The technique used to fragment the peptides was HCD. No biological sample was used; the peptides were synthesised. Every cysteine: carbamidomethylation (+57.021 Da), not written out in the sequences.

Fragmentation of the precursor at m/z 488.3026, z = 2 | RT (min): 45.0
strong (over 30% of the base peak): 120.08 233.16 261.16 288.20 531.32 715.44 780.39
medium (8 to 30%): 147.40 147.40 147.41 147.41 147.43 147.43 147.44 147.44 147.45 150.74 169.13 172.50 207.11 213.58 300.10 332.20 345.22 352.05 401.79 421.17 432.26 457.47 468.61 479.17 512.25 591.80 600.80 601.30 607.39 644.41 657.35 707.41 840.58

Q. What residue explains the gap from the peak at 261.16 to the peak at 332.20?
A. Spacing 71.04 -> alanine (A), residue mass 71.04.

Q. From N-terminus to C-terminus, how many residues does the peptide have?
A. Peptide length = 9 residues.

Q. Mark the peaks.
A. y_2 +LR at 288.20; y_3 +G at 345.22; y_4 +S at 432.26; y_5 +V at 531.32; y_6 +I at 644.41; y_7 +A at 715.44; b_2 +FL at 261.16; b_3 +A at 332.20; a_2 at 233.16; immonium F at 120.08

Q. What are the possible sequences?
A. FLAIVSGLR (99%)

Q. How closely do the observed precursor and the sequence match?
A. theoretical_mz=488.3029; error=-0.7 ppm.

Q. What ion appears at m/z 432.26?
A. The signal at m/z 432.26 is annotated y_4: the last 4 residues (SGLR), charge 1+.